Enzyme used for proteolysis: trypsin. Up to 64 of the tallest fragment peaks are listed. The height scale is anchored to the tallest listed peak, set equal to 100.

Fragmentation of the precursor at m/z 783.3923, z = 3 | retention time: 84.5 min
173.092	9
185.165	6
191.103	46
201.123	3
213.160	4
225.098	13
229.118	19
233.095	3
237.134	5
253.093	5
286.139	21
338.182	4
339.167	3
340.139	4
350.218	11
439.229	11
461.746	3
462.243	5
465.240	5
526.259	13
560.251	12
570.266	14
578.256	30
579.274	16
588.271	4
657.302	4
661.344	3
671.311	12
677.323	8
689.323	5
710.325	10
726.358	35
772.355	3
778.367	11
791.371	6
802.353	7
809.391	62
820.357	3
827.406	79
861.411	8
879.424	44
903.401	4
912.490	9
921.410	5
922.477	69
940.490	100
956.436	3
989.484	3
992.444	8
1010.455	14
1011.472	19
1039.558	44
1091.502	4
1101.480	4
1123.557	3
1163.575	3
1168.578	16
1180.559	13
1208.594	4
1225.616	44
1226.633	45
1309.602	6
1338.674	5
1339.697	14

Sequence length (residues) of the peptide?
The peptide has 21 residues.

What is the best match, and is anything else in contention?
* VIHDNFTIVEGLMTTVHSYTA [99%]

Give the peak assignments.
y2+ 191.103, y5+ 578.256, y6+ 677.323, y6++ 339.167, y7+ 778.367, y8+ 879.424, y9+ 1010.455, y10+ 1123.557, y11+ 1180.559, y12+ 1309.602, b2+ 213.160, b3+ 350.218, b4+ 465.240, b6+ 726.358, b7+ 827.406, b8+ 940.490, b9+ 1039.558, b10+ 1168.578, b11+ 1225.616, y2-H2O+ 173.092, y5-H2O+ 560.251, y8-H2O+ 861.411, y9-H2O+ 992.444, b7-H2O+ 809.391, b8-H2O+ 922.477, b8-H2O++ 461.746, b8-NH3++ 462.243, b11-NH3+ 1208.594, b12-NH3++ 661.344, b18-NH3++ 989.484, a2+ 185.165, a8+ 912.490, TV internal 201.123, HS internal 225.098, VE internal 229.118, MT internal 233.095, VH internal 237.134, HD internal 253.093, VEG internal 286.139, TVH internal 338.182, TTVH internal 439.229